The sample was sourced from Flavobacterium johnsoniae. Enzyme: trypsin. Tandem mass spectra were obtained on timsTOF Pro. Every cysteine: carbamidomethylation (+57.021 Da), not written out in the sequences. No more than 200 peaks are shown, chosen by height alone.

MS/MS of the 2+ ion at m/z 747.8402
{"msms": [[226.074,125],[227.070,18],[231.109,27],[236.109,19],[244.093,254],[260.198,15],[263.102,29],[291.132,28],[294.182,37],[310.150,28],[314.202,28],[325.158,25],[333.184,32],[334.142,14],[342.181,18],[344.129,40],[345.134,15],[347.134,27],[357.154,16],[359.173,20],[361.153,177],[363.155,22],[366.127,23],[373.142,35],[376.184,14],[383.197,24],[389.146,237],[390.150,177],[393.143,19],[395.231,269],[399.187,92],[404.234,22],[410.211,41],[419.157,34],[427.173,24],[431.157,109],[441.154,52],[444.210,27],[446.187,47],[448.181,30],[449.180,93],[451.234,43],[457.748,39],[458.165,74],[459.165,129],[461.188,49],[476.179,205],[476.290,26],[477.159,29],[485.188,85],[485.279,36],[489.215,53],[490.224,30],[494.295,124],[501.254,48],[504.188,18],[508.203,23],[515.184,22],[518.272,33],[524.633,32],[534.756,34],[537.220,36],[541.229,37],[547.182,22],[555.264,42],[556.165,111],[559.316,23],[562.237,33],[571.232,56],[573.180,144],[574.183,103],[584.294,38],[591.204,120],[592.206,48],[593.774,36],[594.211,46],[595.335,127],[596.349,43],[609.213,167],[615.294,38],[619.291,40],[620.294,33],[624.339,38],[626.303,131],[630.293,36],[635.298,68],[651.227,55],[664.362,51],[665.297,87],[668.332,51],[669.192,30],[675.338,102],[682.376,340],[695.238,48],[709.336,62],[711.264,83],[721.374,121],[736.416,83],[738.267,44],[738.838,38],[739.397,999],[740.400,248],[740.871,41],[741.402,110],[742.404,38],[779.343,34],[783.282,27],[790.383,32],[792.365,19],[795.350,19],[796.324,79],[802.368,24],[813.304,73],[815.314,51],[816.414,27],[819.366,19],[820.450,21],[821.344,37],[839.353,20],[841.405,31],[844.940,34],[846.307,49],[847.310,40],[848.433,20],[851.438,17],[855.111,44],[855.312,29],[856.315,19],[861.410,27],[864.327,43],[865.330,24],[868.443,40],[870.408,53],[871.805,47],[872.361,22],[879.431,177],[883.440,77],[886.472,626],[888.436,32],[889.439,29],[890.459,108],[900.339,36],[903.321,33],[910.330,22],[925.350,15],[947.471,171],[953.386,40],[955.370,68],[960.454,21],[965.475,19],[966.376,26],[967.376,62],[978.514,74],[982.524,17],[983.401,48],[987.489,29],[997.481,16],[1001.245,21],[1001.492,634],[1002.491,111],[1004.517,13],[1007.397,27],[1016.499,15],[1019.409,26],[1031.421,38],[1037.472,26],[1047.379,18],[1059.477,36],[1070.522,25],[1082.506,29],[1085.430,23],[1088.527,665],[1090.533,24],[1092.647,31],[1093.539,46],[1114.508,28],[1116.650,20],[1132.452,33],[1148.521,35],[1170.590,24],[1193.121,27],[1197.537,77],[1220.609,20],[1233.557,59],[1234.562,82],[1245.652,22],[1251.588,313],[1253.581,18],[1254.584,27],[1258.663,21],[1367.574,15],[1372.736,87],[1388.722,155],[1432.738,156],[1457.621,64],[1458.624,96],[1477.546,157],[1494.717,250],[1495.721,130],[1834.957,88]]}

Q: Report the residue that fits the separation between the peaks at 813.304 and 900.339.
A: Gap 87.035: serine (S), residue mass 87.032.

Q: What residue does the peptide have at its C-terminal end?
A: K (lysine).

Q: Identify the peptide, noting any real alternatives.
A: ENYSDFGSTVTFK (secure, 99%)

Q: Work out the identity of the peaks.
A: 227.070 (b2-NH3); 244.093 (b2); 263.102 (internal DF); 294.182 (y2); 333.184 (y6-NH3++); 366.127 (internal YSD); 389.146 (b3-H2O); 395.231 (y3); 476.179 (b4-H2O); 476.290 (y4-H2O); 477.159 (b4-NH3); 494.295 (y4); 501.254 (y9++); 591.204 (b5-H2O); 592.206 (b5-H2O isotope); 595.335 (y5); 609.213 (b5); 626.303 (y11++); 664.362 (y6-H2O); 682.376 (y6); 738.267 (b6-H2O); 738.838 (precursor-H2O++); 739.397 (y7); 740.400 (y7 isotope); 741.402 (y7 2nd isotope); 742.404 (y7 3rd isotope); 813.304 (b7); 868.443 (y8-H2O); 886.472 (y8); 900.339 (b8); 1001.492 (y9); 1002.491 (y9 isotope); 1070.522 (y10-H2O); 1088.527 (y10); 1234.562 (y11-NH3); 1251.588 (y11)

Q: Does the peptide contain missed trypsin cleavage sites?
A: Missed cleavages: none.

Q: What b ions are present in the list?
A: b2, b5, b7 and b8.

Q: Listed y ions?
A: y2, y3, y4, y5, y6, y7, y8, y9, y10 and y11.